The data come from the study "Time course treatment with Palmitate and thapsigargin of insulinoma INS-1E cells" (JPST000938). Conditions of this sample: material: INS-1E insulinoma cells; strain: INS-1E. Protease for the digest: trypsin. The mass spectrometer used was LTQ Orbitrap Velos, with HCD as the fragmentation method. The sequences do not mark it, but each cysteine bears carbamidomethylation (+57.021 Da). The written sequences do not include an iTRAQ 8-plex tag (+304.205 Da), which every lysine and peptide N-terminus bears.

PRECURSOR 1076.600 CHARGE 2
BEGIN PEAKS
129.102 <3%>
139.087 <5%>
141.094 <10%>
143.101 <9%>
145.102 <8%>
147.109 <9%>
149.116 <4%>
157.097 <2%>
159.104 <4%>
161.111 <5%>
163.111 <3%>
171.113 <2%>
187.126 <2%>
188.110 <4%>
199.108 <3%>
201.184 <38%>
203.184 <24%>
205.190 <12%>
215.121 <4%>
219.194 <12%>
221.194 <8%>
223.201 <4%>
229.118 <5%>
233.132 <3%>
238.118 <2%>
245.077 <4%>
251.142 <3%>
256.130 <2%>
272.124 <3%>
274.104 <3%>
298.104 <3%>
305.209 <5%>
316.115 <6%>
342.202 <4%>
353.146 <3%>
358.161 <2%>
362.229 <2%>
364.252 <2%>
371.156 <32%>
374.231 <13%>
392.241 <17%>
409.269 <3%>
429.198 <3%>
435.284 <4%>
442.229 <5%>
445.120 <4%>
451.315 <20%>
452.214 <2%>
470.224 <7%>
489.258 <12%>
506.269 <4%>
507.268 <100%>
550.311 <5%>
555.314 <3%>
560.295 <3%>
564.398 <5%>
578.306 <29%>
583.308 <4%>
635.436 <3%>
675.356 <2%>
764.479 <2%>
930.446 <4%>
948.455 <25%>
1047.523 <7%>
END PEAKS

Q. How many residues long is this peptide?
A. It has 15 residues.

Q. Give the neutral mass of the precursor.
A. It is 2151.185 Da, since (m/z − 1.00728) × 2 gives that value.

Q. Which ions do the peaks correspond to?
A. 451.315 -> y1 +K, 564.398 -> y2 +L, 635.436 -> y3 +A, 764.479 -> y4 +E, 392.241 -> b1 +S, 507.268 -> b2 +D, 578.306 -> b3 +A, 675.356 -> b4 +P, 948.455 -> b7 +TGD, 1047.523 -> b8 +V, 489.258 -> b2-H2O, 560.295 -> b3-H2O, 930.446 -> b7-H2O, 364.252 -> a1, 550.311 -> a3, 171.113 -> int(PT-CO), 199.108 -> int(PT), 229.118 -> int(LD), 238.118 -> int(PTG-H2O), 245.077 -> int(DE), 256.130 -> int(PTG), 272.124 -> int(GDV), 274.104 -> int(TGD), 298.104 -> int(DEA-H2O), 316.115 -> int(DEA), 342.202 -> int(LLD), 358.161 -> int(LDE), 371.156 -> int(PTGD), 429.198 -> int(LDEA), 470.224 -> int(PTGDV), 583.308 -> int(PTGDVL), 305.209 -> cleaved tag

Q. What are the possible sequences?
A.
1. SDAPTGDVLLDEALK (confidence 99%)